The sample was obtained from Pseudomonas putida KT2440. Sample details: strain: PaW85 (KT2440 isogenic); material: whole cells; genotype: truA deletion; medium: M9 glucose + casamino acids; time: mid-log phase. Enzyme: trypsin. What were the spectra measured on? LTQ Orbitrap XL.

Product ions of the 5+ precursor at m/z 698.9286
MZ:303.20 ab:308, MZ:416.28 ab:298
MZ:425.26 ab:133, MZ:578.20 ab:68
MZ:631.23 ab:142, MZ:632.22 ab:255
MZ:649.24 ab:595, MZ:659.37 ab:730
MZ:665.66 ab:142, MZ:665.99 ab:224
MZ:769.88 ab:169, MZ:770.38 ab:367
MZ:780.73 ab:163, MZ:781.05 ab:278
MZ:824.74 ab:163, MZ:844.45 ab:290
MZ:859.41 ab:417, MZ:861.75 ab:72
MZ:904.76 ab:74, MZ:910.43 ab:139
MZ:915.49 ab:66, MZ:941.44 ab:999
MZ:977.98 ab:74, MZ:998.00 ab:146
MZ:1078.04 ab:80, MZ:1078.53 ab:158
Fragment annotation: 303.20 -> y3 +GVK | 416.28 -> y4 +I | 659.37 -> y6 +NE | 844.45 -> y8 +GQ | 915.49 -> y9 +A | 977.98 -> y18 2+ | 1078.04 -> y20 2+ +TV | 780.73 -> y22 3+ +GQ | 910.43 -> y25 3+ +EEM | 578.20 -> b5 | 649.24 -> b6 +A | 631.23 -> b6-H2O | 632.22 -> b6-NH3
Ranked matches:
#1 TAMC(cam)NALEEMGQTVEVHHHEVATAGQNEIGVK, 0.90
Modified residues: carbamidomethylation on C4
Molecular formula: C144H232N44O51S3
Calculated monoisotopic mass: 3489.6075 Da
Share of listed intensity explained: 49%
Cleavages seen: 11 of 31
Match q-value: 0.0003
Source protein: Glutamine synthetase (glnA, Q88CY3)
Protein positions: 193-224
Measured neutral mass: 3489.607 Da